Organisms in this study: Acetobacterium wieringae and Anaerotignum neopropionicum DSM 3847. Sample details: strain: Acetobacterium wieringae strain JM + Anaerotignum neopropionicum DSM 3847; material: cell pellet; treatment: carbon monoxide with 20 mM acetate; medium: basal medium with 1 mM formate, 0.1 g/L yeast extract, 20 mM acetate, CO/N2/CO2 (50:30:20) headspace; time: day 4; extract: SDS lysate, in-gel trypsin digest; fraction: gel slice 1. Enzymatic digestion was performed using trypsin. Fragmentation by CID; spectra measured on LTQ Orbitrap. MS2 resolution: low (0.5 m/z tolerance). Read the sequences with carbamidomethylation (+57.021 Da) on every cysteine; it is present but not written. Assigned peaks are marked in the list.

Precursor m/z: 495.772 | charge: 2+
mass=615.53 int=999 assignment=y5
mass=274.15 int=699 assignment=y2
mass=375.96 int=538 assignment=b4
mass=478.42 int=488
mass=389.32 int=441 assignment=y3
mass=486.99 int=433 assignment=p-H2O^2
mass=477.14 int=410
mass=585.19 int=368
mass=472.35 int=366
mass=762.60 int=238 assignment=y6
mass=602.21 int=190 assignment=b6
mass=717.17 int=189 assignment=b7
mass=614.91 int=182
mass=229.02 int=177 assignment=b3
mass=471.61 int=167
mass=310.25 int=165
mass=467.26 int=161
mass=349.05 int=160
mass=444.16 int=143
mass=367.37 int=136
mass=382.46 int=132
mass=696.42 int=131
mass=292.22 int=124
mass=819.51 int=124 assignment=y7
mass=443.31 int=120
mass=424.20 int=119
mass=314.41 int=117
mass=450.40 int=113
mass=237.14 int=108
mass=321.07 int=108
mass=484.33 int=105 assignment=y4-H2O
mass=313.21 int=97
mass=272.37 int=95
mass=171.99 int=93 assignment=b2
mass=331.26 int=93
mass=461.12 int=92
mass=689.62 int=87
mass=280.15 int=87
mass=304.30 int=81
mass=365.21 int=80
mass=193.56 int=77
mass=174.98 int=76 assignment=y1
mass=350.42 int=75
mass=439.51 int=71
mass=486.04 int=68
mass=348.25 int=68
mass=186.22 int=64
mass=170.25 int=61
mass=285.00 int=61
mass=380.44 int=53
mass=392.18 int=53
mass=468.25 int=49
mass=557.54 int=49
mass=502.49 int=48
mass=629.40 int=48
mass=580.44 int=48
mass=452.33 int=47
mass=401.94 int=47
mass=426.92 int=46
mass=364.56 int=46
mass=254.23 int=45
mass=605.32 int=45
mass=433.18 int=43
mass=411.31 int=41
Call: NGGFLLDVR (confidence 99%)
Mods: none | Molecular formula: C44H71N13O13 | Theoretical neutral mass: 989.5294 Da | Explained intensity: 43% | Bonds covered: 6 of 8 | Measured neutral mass: 989.529 Da